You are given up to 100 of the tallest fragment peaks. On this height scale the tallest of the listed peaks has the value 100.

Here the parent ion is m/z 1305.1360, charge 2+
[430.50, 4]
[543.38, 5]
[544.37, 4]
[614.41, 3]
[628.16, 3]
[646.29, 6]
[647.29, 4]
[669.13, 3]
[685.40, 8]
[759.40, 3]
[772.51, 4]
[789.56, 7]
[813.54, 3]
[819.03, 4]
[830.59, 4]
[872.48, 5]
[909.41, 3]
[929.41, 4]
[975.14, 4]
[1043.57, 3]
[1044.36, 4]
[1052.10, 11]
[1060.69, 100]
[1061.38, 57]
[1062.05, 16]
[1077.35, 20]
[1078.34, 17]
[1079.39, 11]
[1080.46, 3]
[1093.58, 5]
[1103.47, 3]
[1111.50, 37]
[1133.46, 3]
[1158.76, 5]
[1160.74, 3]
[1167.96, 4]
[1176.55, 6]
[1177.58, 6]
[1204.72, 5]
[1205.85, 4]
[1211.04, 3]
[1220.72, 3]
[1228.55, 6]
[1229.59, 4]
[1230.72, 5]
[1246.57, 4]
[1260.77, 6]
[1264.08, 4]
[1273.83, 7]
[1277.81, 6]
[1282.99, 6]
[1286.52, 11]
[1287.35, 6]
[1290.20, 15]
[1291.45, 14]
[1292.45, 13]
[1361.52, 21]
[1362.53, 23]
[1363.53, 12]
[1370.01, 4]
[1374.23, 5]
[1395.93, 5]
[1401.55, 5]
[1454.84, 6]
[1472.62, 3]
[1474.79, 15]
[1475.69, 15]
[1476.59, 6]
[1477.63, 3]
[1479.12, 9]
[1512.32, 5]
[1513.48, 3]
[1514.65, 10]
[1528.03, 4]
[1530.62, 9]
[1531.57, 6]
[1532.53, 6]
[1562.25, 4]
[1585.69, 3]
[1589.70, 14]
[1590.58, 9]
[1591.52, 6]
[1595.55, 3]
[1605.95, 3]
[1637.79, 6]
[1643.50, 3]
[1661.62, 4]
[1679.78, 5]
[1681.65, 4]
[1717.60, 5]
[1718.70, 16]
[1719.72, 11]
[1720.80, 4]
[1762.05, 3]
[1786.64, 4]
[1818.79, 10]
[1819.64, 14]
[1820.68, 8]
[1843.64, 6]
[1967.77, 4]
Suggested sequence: MAALTPGFTGADIANVC[+47.9847]NEAALIAAR
Probability: 90%
Modifications: trioxidation on C17; Chemical formula: C110H181N31O38S2; Mass error: -1.9 ppm; Matched intensity: 18%; Cleavages seen: 8 of 25; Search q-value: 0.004; Species: Bemisia tabaci; Precursor neutral mass: 2608.257 Da; Order taken from the database: M1-T5, P6-T9, G10-D12, A14-V16, N18-E19, L22-R26
Explained peaks: y21^2 = 1061.38 | y13 = 1363.53 | y10 = 1079.39 | y17 = 1719.72 | b16 = 1530.62 | y7 = 685.40 | b13-H2O = 1228.55 | b16 13C = 1531.57 | y5 = 543.38 | b13 = 1246.57 | b10-H2O = 929.41 | y17 13C = 1720.80 | b13-H2O 13C = 1229.59 | b17 = 1681.65 | y10 13C = 1080.46 | b12 = 1133.46

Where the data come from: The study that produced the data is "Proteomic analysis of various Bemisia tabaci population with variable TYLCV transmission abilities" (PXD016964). Species: Bemisia tabaci. The sample: material: whole adult insects; medium: cotton seedlings. Digestion protease: trypsin. Spectra from LTQ Orbitrap Velos. Fragments were measured at unit resolution, so match them within 0.5 m/z.